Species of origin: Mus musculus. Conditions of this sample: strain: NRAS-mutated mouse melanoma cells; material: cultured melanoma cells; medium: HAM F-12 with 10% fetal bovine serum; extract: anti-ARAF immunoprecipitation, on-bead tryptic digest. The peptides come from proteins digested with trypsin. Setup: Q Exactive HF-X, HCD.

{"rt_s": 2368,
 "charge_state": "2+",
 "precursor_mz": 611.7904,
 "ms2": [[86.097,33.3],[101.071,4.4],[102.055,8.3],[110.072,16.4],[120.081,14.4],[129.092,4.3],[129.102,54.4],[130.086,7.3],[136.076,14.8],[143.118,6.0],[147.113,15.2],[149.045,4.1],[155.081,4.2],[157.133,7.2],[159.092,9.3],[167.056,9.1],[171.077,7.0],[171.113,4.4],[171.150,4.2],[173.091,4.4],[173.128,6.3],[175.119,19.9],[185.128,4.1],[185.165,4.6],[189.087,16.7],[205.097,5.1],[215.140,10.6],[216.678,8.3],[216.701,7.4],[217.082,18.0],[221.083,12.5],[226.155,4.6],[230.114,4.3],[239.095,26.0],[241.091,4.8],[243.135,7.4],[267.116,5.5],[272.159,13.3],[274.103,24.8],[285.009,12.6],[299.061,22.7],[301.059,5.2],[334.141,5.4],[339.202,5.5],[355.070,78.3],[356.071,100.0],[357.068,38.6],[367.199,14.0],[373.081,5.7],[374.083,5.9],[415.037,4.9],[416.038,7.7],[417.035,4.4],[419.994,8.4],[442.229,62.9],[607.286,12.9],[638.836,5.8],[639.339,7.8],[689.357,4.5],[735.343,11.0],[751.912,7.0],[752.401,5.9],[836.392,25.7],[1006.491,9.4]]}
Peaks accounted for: y1 (175.119) | y5 (607.286) | y6 (735.343) | y7 (836.392) | y9 (1006.491) | b2 (217.082) | b3 (274.103) | a2 (189.087) | immonium L/I (86.097) | immonium Q (101.071) | immonium E (102.055)
Candidate sequences:
  SEGLTQSMVDR - 0.99
PTMs: none
Calculated monoisotopic mass: 1221.5660 Da
Intensity explained: 20%
Bonds covered: 6 of 10
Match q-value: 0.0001
Taxon: Mus musculus
Order not shown by the fragments: S1-E2, S7-D10